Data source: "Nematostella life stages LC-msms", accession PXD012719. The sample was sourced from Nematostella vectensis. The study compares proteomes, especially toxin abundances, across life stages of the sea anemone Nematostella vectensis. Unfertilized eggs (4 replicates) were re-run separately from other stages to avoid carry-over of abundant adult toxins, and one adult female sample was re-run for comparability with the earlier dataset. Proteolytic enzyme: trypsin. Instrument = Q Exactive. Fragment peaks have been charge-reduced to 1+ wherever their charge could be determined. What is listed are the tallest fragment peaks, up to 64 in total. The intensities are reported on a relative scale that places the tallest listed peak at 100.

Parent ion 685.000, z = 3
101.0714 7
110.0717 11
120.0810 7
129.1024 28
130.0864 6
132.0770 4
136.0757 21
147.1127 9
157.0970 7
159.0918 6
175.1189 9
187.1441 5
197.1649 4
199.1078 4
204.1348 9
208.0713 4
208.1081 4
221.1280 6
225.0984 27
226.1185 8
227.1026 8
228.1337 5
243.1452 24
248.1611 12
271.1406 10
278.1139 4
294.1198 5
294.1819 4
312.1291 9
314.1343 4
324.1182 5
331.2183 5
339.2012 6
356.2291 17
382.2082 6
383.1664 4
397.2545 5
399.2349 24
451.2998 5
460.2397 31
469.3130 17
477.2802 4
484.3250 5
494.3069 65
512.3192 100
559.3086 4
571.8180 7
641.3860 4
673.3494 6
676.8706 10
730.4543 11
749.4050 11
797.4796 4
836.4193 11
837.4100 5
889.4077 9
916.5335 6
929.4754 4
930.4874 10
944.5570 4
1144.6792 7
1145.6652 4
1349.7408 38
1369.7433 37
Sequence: SSHALTYEQSLYNVPDTK
Estimated confidence: confident, 98%
Formula: C90H137N23O32
Theoretical neutral mass: 2051.9800 Da
Backbone bonds with an ion: 9 of 17
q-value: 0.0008
From protein: Mitochondrial-processing peptidase subunit beta (NEMVEDRAFT_v1g168160, A7S9Y6)
Taxon: Nematostella vectensis
Observed mass: 2051.978 Da
Peptide ends: one end was not made by the enzyme
Peak labels: 147.1127 y1 | 248.1611 y2 | 460.2397 y4 | 559.3086 y5 | 673.3494 y6 | 836.4193 y7 | 312.1291 b3 | 383.1664 b4 | 889.4077 b8 | 129.1024 y1-H2O | 130.0864 y1-NH3 | 294.1198 b3-H2O | 101.0714 imm(Q) | 110.0717 imm(H) | 136.0757 imm(Y)